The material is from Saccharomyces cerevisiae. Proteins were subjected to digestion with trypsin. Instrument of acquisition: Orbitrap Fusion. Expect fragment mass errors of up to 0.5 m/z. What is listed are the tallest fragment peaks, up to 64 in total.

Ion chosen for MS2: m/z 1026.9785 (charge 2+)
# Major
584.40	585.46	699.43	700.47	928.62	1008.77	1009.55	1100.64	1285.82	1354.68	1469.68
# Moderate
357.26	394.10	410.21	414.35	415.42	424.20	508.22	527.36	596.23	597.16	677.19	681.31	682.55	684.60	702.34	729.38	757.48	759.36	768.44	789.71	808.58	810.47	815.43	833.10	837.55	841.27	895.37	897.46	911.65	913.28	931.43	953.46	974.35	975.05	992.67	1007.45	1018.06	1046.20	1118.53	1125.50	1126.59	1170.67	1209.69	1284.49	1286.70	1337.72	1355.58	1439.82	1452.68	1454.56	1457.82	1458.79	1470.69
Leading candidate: FLYGDGN[Deamidated]GKGDNDN[Deamidated]GLGPLK 0.95
Chemical formula: C89H133N23O33; Monoisotopic mass: 2051.9436 Da; Mass error: -0.6 ppm; Backbone bonds with an ion: 10 of 19; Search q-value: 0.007; Source protein: SWI/SNF complex subunit SWI3 (SWI3, P32591); Organism: Saccharomyces cerevisiae; Measured neutral mass: 2051.942 Da; Order not fixed by the main ion series: F1-Y3, G4-D5, G6-N7, G8-K9, G10-D11, N12-D13, P18-K20
Peak identities: y3 357.26, y4 414.35, b3 424.20, y5 527.36, y6 584.40, y6 iso1 585.46, y7 699.43, y7 iso1 700.47, y15²⁺ 729.38, b7 768.44, y17²⁺ 815.43, y9-NH3 911.65, y9 928.62, b9 953.46, precursor-H2O²⁺ 1018.06, y11 1100.64, b11 1125.50, b11 iso1 1126.59, y13 1285.82, y13 iso1 1286.70, b13-NH3 1337.72, b13 1354.68, b13 iso1 1355.58, y15-H2O 1439.82, b14-NH3 1452.68, y15 1457.82, y15 iso1 1458.79, b14 1469.68, b14 iso1 1470.69